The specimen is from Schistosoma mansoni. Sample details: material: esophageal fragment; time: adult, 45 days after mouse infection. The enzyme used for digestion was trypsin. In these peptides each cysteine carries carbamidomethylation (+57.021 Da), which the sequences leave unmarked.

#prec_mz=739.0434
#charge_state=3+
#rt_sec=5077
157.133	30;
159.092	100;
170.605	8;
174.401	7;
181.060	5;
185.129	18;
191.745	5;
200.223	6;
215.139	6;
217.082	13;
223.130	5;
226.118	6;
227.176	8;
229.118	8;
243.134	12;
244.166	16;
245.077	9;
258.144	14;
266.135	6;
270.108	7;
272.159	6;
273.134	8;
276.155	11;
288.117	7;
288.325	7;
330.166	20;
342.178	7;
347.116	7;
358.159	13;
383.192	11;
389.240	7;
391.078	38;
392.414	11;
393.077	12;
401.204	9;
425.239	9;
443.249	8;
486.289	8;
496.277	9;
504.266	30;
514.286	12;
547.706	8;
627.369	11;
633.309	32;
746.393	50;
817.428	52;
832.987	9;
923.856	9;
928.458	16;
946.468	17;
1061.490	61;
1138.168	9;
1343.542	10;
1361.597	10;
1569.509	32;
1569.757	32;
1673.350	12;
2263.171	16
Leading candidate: LASEILVQNWDEALEDLEK [0.99]
PTMs: none | Calculated mass: 2214.1056 Da | Explained intensity: 69% | Organism: Schistosoma mansoni
What each peak is:
157.133  a2
159.092  immonium W
185.129  b2
215.139  int(EI-CO)
217.082  int(SE)
227.176  int(IL)
229.118  int(DL)
243.134  int(EI)
244.166  a3
245.077  int(DE)
258.144  y2-H2O
270.108  int(ASE-H2O)
272.159  b3
276.155  y2
288.117  int(ASE)
330.166  int(SEI)
342.178  int(VQN)
358.159  int(LED)
383.192  b4-H2O
389.240  y3
401.204  b4
443.249  int(SEIL)
486.289  a5
496.277  b5-H2O
504.266  y4
514.286  b5
627.369  b6
633.309  y5
746.393  y6
817.428  y7
928.458  y8-H2O
946.468  y8
1061.490  y9